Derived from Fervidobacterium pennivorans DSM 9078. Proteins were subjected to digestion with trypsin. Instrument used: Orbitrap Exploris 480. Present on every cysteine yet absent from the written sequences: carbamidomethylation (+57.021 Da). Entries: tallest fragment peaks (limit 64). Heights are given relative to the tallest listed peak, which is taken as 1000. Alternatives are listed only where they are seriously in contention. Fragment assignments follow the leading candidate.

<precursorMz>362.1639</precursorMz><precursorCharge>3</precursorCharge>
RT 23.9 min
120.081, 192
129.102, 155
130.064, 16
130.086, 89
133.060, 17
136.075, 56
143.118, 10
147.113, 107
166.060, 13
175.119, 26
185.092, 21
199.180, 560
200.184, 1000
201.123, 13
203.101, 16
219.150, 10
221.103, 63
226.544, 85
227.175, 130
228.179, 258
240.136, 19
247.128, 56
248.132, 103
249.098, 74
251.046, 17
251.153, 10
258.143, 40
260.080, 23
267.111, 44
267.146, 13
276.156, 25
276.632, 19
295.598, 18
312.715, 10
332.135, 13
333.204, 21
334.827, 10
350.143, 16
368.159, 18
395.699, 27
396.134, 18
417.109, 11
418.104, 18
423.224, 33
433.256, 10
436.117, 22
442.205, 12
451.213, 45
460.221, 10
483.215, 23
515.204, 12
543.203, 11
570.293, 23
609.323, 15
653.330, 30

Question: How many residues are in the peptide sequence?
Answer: It has 8 residues.

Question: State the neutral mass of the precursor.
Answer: 1083.470 Da, where the mass equals 3 times (m/z − 1.00728).

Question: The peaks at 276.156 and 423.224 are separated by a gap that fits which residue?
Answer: Observed 147.068, residue mass 147.068, matched to phenylalanine (F).

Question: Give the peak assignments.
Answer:
m/z 120.081: imm(F)
m/z 129.102: y1-H2O+
m/z 130.086: y1-NH3+
m/z 147.113: y1+
m/z 203.101: a2+
m/z 249.098: b4-H2O++
m/z 258.143: y2-H2O+
m/z 276.156: y2+
m/z 350.143: b3-H2O+
m/z 368.159: b3+
m/z 423.224: y3+
m/z 483.215: y7-H2O++
m/z 570.293: y4+
m/z 653.330: y5-CH4SO+

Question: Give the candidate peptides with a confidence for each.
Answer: TEHM[Oxidation]FFEK
P(correct): 0.99

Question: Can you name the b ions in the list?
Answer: b3.

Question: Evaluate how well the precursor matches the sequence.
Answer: The theoretical value, m/z 362.1638, yields a relative error of +0.3 ppm.

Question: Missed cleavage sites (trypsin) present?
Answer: No, none.